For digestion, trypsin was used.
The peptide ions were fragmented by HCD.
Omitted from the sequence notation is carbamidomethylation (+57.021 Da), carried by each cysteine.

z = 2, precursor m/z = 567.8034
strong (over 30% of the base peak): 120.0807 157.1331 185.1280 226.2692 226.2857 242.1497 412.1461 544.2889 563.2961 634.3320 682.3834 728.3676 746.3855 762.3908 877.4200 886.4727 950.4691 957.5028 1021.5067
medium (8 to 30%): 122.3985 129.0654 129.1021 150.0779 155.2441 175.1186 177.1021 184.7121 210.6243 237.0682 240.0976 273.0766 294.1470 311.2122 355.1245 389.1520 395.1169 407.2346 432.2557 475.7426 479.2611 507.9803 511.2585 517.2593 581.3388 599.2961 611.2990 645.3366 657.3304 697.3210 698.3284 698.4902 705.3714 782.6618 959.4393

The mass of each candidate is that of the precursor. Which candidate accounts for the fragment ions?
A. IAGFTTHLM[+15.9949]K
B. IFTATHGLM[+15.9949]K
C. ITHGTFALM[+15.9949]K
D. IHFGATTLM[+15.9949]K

Choose A, IAGFTTHLM[+15.9949]K.

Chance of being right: 99%
Labelled peaks: y2 294.1470 | y3 407.2346 | y4 544.2889 | y5 645.3366 | y6 746.3855 | y8 950.4691 | y8^2+ 475.7426 | y9 1021.5067 | y9^2+ 511.2585 | b2 185.1280 | b3 242.1497 | b7 728.3676 | y1-18 129.1021 | y5-64 581.3388 | y6-64 682.3834 | y8-64 886.4727 | y9-64^2+ 479.2611 | a2 157.1331 | Imm-F 120.0807